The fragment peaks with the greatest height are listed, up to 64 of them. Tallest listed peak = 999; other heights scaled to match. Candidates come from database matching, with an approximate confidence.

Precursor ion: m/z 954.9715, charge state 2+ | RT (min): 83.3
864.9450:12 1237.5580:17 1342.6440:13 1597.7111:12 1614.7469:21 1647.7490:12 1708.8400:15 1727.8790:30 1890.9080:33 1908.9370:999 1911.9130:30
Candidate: NRPTSISWDGLDSGKLY (prob. 0.55)
Neutral mass: 1907.928 Da
What each peak is: 1342.64 -> b12; 1727.88 -> b16; 1908.94 -> prec

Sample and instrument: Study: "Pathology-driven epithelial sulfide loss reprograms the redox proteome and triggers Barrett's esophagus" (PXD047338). The sample material stems from Homo sapiens. Conditions of this sample: material: esophageal biopsy. Protein digestion was performed with trypsin. MS used: timsTOF Pro 2.